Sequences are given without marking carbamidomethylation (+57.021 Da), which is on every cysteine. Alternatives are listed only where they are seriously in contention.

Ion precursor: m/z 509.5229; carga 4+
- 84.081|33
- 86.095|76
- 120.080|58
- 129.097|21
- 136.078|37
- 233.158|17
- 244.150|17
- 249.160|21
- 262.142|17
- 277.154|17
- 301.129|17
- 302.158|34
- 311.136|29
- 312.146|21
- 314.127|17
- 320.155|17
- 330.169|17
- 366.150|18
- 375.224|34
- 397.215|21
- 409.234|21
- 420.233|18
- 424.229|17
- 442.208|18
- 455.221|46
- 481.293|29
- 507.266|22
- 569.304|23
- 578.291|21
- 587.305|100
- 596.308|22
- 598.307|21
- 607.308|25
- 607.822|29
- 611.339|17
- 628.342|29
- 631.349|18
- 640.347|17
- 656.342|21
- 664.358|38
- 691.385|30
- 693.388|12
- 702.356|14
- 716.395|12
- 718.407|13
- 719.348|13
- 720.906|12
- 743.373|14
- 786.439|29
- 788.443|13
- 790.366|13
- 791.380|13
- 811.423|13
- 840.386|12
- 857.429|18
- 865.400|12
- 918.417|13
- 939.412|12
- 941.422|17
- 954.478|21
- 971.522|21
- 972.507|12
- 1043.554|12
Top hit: ATFYLLIGNANAAKPDLDK
Conf.: probable, 90%
Theoretical neutral mass: 2034.0786 Da; Precursor mass error: -7.9 ppm; Matched intensity: 45%; From protein: Mitochondrial import receptor subunit TOM70 (TOMM70, O94826); Protein positions: 336-354; Protein's organism: Homo sapiens; Order not fixed by the main ion series: A1-F3, Y4-L5, G8-A10, N11-A12, A13-K14, P15-D16, D18-K19
Fragment matches:
262.142 → y2
375.224 → y3
587.305 → y5
786.439 → y7
971.522 → y9
607.308 → y12^2
320.155 → b3
596.308 → b5
569.304 → y5-18
420.233 → y8-18^2
954.478 → y9-17
598.307 → y12-18^2
578.291 → b5-18
691.385 → b6-18
716.395 → b14-17^2
249.160 → internal YL-28
277.154 → internal YL
84.081 → immonium K-17
86.095 → immonium L/I
120.080 → immonium F
136.078 → immonium Y

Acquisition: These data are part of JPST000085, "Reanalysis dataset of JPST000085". This sample is of Homo sapiens origin. Conditions of this sample: strain: 585A1 induced pluripotent stem cell line; material: cells. Digested with trypsin. The instrument in this experiment was TripleTOF 5600.